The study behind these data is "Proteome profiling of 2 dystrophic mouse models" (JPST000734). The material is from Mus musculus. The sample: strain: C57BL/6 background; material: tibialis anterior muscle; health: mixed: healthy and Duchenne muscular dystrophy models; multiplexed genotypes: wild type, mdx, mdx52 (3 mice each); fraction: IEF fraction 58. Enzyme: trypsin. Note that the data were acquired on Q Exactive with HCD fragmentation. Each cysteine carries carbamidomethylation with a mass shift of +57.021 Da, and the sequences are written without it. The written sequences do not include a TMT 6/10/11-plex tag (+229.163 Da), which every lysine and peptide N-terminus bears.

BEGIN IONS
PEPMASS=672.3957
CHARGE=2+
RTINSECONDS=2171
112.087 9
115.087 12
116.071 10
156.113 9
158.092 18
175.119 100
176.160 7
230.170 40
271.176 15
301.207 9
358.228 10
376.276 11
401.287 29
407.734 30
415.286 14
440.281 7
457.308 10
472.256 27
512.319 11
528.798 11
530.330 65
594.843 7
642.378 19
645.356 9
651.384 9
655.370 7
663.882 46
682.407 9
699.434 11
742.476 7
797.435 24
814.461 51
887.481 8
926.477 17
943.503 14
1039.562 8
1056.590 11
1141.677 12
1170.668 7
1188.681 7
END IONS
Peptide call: ARLEDELLR, 99%
Monoisotopic mass: 1342.7772 Da | Mass error: -0.2 ppm | Bond coverage: 7 of 8 | Species: Mus musculus | Measured neutral mass: 1342.777 Da | Stretches of unproven order: L3-E4
Annotated peaks: 112.087 = imm. R-NH3 | 158.092 = y1-NH3+ | 175.119 = y1+ | 230.170 = tag ion | 271.176 = y2-NH3+ | 301.207 = b1+ | 401.287 = y3+ | 407.734 = b5++ | 440.281 = b2-NH3+ | 457.308 = b2+ | 472.256 = b6++ | 512.319 = y4-H2O+ | 528.798 = b7++ | 530.330 = y4+ | 645.356 = y5+ | 663.882 = precursor-NH3++ | 682.407 = b4-NH3+ | 699.434 = b4+ | 797.435 = b5-NH3+ | 814.461 = b5+ | 887.481 = y7+ | 926.477 = b6-NH3+ | 943.503 = b6+ | 1039.562 = b7-NH3+ | 1056.590 = b7+